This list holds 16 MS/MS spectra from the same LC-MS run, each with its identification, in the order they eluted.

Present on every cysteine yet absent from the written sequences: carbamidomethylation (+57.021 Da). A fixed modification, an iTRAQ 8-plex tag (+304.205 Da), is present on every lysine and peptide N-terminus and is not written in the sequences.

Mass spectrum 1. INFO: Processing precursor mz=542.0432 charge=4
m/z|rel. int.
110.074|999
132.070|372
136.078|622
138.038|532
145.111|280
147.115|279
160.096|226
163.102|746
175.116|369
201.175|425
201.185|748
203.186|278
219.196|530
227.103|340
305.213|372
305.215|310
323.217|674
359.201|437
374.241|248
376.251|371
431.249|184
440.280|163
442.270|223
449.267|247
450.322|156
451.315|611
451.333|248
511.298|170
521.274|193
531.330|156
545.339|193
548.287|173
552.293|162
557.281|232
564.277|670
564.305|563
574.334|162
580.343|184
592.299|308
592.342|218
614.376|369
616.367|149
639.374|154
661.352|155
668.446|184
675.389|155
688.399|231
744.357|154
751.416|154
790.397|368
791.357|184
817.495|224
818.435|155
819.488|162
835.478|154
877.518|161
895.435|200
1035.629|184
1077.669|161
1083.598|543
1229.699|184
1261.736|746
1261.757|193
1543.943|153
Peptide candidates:
1) GSDPENPEVTIDRK (prob. 0.90)
Modifications: only the fixed ones
Intensity explained: 16%
Order taken from the database: G1-S2, D3-P4, P7-E8, V9-R13
Peaks accounted for: 305.213 -> intact tag; 431.249 -> b2-H2O; 449.267 -> b2; 451.315 -> y1; 574.334 -> y7-NH3++; 661.352 -> b4; 688.399 -> y9++; 790.397 -> b5; 1035.629 -> y6; 1261.736 -> y8

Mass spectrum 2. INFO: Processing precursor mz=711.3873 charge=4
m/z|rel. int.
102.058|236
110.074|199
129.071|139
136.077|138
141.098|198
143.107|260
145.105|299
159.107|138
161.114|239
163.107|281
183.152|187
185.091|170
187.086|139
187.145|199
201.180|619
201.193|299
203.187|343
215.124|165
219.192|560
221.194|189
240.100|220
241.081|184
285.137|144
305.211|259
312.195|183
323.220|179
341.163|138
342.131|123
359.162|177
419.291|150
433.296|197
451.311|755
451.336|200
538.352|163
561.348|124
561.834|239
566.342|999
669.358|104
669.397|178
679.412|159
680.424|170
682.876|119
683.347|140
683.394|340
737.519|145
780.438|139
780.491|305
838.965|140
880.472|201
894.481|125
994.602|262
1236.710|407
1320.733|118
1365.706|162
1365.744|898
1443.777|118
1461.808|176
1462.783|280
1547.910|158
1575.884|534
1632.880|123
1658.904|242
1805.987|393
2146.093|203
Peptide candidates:
1) KQEQNEPLTEQETLDK (prob. 0.99)
Modifications: only the fixed ones
Intensity explained: 44%
Order taken from the database: Q11-E12
Peaks accounted for: 305.211 -> intact tag; 433.296 -> b2++; 451.311 -> y1; 561.834 -> b4++; 566.342 -> y2; 679.412 -> y3; 683.394 -> b6++; 737.519 -> b1; 780.491 -> y4; 838.965 -> b9++; 894.481 -> b10-H2O++; 994.602 -> b3; 1236.710 -> b5; 1365.744 -> b6; 1462.783 -> b7; 1575.884 -> b8; 1658.904 -> b9-H2O; 1805.987 -> b10; 2146.093 -> b13-H2O

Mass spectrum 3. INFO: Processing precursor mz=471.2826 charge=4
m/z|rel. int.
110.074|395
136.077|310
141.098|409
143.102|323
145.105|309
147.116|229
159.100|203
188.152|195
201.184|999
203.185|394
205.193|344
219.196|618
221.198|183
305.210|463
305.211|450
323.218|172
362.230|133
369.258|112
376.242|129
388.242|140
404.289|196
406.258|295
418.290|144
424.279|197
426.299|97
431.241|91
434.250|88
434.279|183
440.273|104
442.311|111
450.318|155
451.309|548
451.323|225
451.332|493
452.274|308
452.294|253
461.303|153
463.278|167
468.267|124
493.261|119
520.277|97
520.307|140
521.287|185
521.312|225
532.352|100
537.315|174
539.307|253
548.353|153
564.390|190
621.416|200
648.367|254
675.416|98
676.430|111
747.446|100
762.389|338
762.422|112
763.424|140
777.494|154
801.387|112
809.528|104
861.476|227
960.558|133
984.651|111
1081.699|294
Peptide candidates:
1) TGGQNVVLSTGLK (prob. 0.90)
Modifications: only the fixed ones
Intensity explained: 12%
Order taken from the database: L8-T10, G11-L12
Peaks accounted for: 406.258 -> b1; 451.323 -> y1; 463.278 -> b2; 520.307 -> b3; 621.416 -> y3; 648.367 -> b4; 762.422 -> b5; 861.476 -> b6; 960.558 -> b7

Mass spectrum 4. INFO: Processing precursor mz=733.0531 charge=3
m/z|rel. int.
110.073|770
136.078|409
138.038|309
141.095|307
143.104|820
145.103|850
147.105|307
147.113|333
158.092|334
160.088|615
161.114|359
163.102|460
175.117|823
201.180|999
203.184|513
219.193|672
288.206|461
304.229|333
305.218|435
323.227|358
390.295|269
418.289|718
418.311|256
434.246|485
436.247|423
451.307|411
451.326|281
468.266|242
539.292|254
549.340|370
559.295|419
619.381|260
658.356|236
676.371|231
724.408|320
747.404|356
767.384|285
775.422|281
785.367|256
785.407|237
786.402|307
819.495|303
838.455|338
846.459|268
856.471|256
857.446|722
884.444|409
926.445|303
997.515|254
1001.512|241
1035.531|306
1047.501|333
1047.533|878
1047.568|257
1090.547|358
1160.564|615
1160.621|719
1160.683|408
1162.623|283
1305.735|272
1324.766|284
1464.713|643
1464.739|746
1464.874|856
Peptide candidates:
1) IQDNLSDLHAQVAANQR (prob. 0.90)
Modifications: only the fixed ones
Intensity explained: 20%
Order taken from the database: Q2-N4, L5-D7, L8-H9, A13-Q16
Peaks accounted for: 110.073 -> H immonium; 158.092 -> y1-NH3; 175.117 -> y1; 390.295 -> a1; 418.289 -> b1; 559.295 -> y5; 658.356 -> y6; 775.422 -> b4; 786.402 -> y7; 846.459 -> b13-H2O++; 857.446 -> y8; 1090.547 -> b7

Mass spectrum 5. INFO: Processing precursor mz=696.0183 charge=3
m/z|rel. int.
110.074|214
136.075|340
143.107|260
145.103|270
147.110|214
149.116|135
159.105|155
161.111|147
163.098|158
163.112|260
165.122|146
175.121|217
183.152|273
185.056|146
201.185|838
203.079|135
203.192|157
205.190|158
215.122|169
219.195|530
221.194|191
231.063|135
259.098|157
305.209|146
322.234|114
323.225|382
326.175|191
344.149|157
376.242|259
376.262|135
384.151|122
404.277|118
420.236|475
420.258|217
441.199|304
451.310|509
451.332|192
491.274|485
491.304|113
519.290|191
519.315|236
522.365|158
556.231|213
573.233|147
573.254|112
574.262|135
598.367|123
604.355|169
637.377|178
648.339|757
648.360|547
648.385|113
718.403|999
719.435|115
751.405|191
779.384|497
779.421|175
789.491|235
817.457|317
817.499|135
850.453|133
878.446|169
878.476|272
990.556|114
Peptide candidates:
1) DVEMVLNNDDDAK (prob. 0.99)
Modifications: only the fixed ones
Intensity explained: 20%
Order taken from the database: L6-D10
Peaks accounted for: 305.209 -> intact tag; 420.236 -> b1; 451.310 -> y1; 491.304 -> a2; 519.315 -> b2; 522.365 -> y2; 637.377 -> y3; 648.360 -> b3; 779.384 -> b4; 850.453 -> a5; 878.446 -> b5

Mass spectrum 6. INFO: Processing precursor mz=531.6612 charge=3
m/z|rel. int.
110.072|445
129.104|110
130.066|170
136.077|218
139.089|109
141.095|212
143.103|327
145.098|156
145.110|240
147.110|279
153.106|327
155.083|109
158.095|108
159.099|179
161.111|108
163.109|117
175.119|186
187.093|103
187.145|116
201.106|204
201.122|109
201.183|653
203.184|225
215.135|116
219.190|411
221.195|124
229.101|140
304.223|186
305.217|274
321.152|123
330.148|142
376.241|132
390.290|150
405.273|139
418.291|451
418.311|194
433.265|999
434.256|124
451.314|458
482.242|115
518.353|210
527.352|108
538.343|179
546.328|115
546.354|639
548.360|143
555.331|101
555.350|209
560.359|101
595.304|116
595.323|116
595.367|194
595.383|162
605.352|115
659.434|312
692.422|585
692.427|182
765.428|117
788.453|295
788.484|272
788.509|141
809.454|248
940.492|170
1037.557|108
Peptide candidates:
1) QLLEIPGSK (prob. 0.99)
Modifications: only the fixed ones
Intensity explained: 26%
Order taken from the database: none
Peaks accounted for: 405.273 -> a1; 433.265 -> b1; 451.314 -> y1; 518.353 -> a2; 538.343 -> y2; 546.354 -> b2; 595.367 -> y3; 659.434 -> b3; 692.427 -> y4; 788.484 -> b4

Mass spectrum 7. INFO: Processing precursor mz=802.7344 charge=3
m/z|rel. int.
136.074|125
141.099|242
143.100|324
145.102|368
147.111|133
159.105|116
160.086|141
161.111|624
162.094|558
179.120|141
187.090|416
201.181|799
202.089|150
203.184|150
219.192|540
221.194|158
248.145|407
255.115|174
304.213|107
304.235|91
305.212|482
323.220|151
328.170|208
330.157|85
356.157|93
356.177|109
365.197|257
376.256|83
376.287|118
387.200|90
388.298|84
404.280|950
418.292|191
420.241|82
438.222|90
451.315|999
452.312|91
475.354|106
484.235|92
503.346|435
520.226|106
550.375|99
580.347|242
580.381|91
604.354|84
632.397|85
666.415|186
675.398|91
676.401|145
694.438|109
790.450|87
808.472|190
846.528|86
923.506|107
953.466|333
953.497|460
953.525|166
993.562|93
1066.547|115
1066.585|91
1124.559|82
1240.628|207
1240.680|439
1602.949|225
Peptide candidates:
1) VVYGDDITDGGSDDLEK (prob. 0.99)
Modifications: only the fixed ones
Intensity explained: 31%
Order taken from the database: G4-D6, T8-D9, G10-S12, D14-E16
Peaks accounted for: 136.074 -> Y immonium; 305.212 -> intact tag; 376.287 -> a1; 404.280 -> b1; 451.315 -> y1; 475.354 -> a2; 503.346 -> b2; 666.415 -> b3; 790.450 -> y4-H2O; 808.472 -> y4; 923.506 -> y5; 953.497 -> b6; 1066.585 -> b7; 1124.559 -> y8

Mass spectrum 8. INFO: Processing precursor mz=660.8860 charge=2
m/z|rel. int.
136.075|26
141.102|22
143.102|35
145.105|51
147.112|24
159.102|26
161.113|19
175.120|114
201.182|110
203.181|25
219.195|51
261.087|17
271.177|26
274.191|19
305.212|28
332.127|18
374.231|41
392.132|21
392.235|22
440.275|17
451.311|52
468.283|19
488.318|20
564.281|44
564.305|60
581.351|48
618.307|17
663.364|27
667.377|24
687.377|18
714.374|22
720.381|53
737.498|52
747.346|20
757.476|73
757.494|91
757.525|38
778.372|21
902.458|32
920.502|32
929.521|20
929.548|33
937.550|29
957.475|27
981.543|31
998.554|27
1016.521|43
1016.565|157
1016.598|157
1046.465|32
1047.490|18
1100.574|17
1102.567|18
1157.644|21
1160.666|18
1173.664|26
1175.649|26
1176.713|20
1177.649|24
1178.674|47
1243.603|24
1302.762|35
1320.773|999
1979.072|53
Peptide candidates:
1) SGDVGLSILR (prob. 0.90)
Modifications: only the fixed ones
Intensity explained: 13%
Order taken from the database: G2-D3
Peaks accounted for: 175.120 -> y1; 271.177 -> y2-NH3; 305.212 -> intact tag; 488.318 -> y4; 663.364 -> b4; 720.381 -> b5; 757.494 -> y7; 920.502 -> b7; 929.548 -> y9

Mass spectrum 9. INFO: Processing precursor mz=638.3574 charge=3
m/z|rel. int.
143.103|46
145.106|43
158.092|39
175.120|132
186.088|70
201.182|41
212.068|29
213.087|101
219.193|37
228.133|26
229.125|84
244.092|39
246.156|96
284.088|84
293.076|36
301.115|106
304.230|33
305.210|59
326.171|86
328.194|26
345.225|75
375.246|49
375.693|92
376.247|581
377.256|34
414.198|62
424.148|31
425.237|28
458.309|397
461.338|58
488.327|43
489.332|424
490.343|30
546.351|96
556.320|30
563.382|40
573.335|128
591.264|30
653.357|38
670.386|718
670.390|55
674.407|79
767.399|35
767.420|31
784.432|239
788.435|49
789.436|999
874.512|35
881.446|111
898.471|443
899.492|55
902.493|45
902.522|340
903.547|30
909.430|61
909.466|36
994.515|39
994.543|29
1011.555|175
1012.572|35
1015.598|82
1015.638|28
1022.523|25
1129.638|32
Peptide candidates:
1) AIGQDLLNNPDLVAR (prob. 0.99)
Modifications: only the fixed ones
Intensity explained: 74%
Order taken from the database: none
Peaks accounted for: 158.092 -> y1-NH3; 175.120 -> y1; 186.088 -> GQ internal; 213.087 -> PD internal; 228.133 -> LN internal; 229.125 -> y2-NH3; 244.092 -> QD internal; 246.156 -> y2; 301.115 -> GQD internal; 305.210 -> intact tag; 326.171 -> PDL internal; 328.194 -> y3-NH3; 345.225 -> y3; 376.247 -> b1; 414.198 -> IGQD internal; 425.237 -> PDLV internal; 458.309 -> y4; 461.338 -> a2; 489.332 -> b2; 546.351 -> b3; 556.320 -> y5-NH3; 573.335 -> y5; 653.357 -> y6-NH3; 670.390 -> y6; 674.407 -> b4; 767.399 -> y7-NH3; 784.432 -> y7; 789.436 -> b5; 881.446 -> y8-NH3; 898.471 -> y8; 902.522 -> b6; 994.543 -> y9-NH3; 1011.555 -> y9; 1015.598 -> b7; 1129.638 -> b8

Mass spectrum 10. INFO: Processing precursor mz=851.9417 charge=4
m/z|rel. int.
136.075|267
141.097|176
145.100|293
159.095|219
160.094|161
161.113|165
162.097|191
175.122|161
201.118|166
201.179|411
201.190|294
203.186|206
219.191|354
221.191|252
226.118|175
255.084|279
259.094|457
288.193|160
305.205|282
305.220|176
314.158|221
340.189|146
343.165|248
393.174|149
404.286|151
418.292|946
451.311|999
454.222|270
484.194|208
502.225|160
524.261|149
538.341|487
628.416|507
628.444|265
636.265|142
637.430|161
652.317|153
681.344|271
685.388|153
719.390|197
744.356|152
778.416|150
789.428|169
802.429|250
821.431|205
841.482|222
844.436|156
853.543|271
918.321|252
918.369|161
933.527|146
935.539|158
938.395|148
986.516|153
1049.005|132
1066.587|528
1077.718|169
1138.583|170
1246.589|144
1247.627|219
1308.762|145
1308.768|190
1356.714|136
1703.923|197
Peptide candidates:
1) LPLPQVENLPEGAESTMDIPSNMVSK (prob. 0.90)
Modifications: only the fixed ones
Intensity explained: 26%
Order taken from the database: P2-L3, P4-Q5, V6-L9, P10-I19, P20-M23
Peaks accounted for: 418.292 -> b1; 451.311 -> y1; 538.341 -> y2; 628.444 -> b3; 637.430 -> y3; 853.543 -> b5; 1049.005 -> y17++; 1066.587 -> y7; 1308.768 -> b9

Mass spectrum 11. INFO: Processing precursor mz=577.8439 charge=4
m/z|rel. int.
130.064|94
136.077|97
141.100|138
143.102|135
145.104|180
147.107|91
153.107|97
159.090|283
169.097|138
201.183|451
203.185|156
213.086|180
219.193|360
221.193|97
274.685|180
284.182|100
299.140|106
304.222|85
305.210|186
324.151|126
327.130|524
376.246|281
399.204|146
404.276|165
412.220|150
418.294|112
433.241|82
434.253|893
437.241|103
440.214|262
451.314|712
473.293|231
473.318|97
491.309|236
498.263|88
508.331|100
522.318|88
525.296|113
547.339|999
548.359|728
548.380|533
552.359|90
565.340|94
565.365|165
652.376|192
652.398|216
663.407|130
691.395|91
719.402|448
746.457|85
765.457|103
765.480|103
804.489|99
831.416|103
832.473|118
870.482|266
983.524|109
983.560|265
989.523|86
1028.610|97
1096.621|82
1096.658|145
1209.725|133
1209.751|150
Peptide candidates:
1) VSPMLPVPAFTVISGGK (prob. 0.90)
Modifications: only the fixed ones
Intensity explained: 22%
Order taken from the database: P3-M4, P6-V7, P8-V12
Peaks accounted for: 305.210 -> intact tag; 404.276 -> b1; 451.314 -> y1; 473.293 -> b2-H2O; 491.309 -> b2; 508.331 -> y2; 565.365 -> y3; 652.398 -> y4; 719.402 -> b4; 765.480 -> y5; 804.489 -> a5; 832.473 -> b5; 1028.610 -> b7

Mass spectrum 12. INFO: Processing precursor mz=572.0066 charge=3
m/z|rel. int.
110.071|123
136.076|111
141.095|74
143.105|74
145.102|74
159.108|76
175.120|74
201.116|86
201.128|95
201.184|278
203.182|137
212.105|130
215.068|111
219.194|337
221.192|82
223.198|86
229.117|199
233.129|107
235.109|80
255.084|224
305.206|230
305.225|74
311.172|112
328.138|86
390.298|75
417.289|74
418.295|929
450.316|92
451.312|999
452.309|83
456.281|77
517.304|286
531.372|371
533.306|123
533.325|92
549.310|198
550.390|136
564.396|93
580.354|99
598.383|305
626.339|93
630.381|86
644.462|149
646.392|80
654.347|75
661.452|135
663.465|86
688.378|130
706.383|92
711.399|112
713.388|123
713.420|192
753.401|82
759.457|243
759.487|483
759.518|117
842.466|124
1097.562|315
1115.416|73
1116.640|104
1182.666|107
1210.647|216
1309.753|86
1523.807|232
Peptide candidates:
1) LILDIEDFK (prob. 0.99)
Modifications: only the fixed ones
Intensity explained: 32%
Order taken from the database: I5-D7
Peaks accounted for: 390.298 -> a1; 418.295 -> b1; 451.312 -> y1; 531.372 -> b2; 598.383 -> y2; 644.462 -> b3; 759.487 -> b4; 1116.640 -> b7

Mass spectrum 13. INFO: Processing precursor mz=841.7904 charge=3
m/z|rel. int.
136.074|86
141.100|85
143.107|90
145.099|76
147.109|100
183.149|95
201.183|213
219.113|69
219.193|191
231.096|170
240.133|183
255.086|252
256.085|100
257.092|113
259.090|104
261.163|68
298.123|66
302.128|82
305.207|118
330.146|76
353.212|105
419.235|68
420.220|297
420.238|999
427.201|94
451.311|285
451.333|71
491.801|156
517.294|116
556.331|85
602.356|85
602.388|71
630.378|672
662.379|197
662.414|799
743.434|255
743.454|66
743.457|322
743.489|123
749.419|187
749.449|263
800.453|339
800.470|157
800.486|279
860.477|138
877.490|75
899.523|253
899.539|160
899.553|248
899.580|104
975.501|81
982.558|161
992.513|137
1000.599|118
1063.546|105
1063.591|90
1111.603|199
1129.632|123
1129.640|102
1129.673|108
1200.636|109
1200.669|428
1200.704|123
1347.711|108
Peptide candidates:
1) DPILGVTEAFLADQSPNK (prob. 0.99)
Modifications: only the fixed ones
Intensity explained: 47%
Order taken from the database: F10-A12, P16-N17
Peaks accounted for: 219.113 -> AF internal; 231.096 -> TE internal; 420.238 -> b1; 451.311 -> y1; 517.294 -> b2; 602.388 -> a3; 630.378 -> b3; 662.414 -> y3; 743.457 -> b4; 749.449 -> y4; 800.486 -> b5; 860.477 -> y5-NH3; 877.490 -> y5; 899.553 -> b6; 975.501 -> y6-NH3; 992.513 -> y6; 1000.599 -> b7; 1129.640 -> b8; 1200.669 -> b9

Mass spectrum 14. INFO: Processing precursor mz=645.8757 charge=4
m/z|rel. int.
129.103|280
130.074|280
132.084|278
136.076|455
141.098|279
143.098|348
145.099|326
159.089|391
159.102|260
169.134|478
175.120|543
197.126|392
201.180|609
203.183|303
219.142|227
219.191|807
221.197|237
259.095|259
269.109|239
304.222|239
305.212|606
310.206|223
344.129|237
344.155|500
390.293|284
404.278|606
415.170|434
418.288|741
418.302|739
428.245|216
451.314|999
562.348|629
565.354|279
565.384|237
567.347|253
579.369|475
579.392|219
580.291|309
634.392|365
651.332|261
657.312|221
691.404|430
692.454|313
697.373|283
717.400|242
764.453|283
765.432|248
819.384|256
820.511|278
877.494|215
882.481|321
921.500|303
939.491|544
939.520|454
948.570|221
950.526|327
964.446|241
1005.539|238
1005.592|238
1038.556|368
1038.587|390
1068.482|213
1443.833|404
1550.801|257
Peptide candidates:
1) IFSTEGVVPVLWQQLQK (prob. 0.99)
Modifications: only the fixed ones
Intensity explained: 32%
Order taken from the database: S3-E5, P9-W12
Peaks accounted for: 159.089 -> W immonium; 305.212 -> intact tag; 390.293 -> a1; 418.302 -> b1; 451.314 -> y1; 562.348 -> y2-NH3; 565.354 -> b2; 579.369 -> y2; 634.392 -> b3-H2O; 692.454 -> y3; 820.511 -> y4; 882.481 -> b5; 921.500 -> b6-H2O; 939.520 -> b6; 948.570 -> y5; 1038.587 -> b7; 1443.833 -> y9

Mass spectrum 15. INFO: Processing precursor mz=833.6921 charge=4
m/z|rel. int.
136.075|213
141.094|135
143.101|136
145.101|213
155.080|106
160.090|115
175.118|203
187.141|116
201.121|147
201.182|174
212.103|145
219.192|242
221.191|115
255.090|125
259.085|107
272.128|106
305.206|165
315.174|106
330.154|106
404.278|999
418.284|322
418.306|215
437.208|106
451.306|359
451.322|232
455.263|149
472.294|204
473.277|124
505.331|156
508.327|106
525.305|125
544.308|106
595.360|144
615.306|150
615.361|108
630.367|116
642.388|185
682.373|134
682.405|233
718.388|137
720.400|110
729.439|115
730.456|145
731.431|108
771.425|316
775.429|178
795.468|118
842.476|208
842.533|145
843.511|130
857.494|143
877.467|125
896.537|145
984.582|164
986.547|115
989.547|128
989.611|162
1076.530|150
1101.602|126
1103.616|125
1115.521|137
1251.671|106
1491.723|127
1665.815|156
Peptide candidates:
1) IPDVLFNPSLVQTIPGMESFAEVAPSIR (prob. 0.90)
Modifications: only the fixed ones
Intensity explained: 19%
Order taken from the database: I1-D3, N7-S19, V23-A24, P25-I27
Peaks accounted for: 175.118 -> y1; 455.263 -> y4-NH3; 472.294 -> y4; 525.305 -> y5-H2O; 630.367 -> b3; 642.388 -> y6; 729.439 -> b4; 771.425 -> y7; 842.476 -> y8; 842.533 -> b5; 989.547 -> y9; 989.611 -> b6

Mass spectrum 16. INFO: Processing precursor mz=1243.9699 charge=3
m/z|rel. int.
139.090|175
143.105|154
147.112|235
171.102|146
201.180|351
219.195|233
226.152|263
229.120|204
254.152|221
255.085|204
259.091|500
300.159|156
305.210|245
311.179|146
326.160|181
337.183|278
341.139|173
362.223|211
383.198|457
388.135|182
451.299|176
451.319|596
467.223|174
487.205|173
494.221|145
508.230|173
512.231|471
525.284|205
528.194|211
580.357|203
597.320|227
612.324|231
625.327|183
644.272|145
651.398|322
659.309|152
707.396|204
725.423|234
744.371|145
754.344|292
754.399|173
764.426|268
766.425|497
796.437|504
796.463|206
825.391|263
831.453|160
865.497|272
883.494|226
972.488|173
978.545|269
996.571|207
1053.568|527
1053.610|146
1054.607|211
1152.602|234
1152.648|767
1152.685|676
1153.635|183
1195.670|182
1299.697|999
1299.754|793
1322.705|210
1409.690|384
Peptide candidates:
1) GYSIASLGVFPGVEELEAVVSNEDVVNAEK (prob. 0.90)
Modifications: only the fixed ones
Intensity explained: 26%
Order taken from the database: G1-S3, F10-V19, V20-N27
Peaks accounted for: 254.152 -> PGV internal; 305.210 -> intact tag; 451.319 -> y1; 580.357 -> y2; 612.324 -> b3; 651.398 -> y3; 707.396 -> b4-H2O; 725.423 -> b4; 754.399 -> y11++; 796.463 -> b5; 883.494 -> b6; 978.545 -> b7-H2O; 996.571 -> b7; 1053.568 -> b8; 1152.648 -> b9

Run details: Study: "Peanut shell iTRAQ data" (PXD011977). Organism(s): Arachis hypogaea. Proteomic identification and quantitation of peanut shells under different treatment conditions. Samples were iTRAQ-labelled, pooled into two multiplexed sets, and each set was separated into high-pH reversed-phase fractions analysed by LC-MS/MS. The sample: run type: fraction series; material: shell; extract: high-pH reversed-phase peptide fraction; itraq channels: mixed treatment conditions. Proteins were proteolysed with trypsin. Acquisition was done on TripleTOF 5600.